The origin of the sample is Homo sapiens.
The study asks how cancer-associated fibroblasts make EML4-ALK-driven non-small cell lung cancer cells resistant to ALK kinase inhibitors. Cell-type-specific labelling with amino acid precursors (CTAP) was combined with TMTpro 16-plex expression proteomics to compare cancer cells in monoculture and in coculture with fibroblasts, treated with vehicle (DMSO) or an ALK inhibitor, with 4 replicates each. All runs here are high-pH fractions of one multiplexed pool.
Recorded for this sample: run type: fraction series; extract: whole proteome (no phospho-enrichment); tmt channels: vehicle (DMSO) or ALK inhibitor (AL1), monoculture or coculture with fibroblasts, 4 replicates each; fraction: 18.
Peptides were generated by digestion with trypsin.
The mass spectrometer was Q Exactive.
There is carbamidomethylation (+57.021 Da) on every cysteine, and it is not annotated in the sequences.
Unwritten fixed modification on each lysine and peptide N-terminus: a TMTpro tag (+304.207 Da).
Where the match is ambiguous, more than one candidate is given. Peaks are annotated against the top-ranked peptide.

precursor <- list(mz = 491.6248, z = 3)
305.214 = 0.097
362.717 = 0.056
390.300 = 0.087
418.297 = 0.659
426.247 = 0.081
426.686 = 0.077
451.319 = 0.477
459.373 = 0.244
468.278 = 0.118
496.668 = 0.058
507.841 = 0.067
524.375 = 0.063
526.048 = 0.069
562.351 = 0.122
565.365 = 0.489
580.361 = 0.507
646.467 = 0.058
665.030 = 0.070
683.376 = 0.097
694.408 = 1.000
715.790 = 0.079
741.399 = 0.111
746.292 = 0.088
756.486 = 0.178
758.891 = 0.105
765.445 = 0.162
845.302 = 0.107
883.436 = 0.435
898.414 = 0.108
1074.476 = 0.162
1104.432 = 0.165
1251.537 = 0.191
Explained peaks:
mz,ion
451.319,y1+ +K
580.361,y2+ +E
418.297,b1+ +L
565.365,b2+ +F
694.408,b3+ +E
765.445,b4+ +A
562.351,y2-H2O+
390.300,a1+
305.214,intact tag
Candidate sequences:
1) LFEAQEK, near certain
Modifications: only the fixed ones
Chemical formula: C55[13C]14H111N11[15N]4O19
Precursor mass error: -0.4 ppm
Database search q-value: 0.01
Protein's organism: Homo sapiens
Measured neutral mass: 1471.853 Da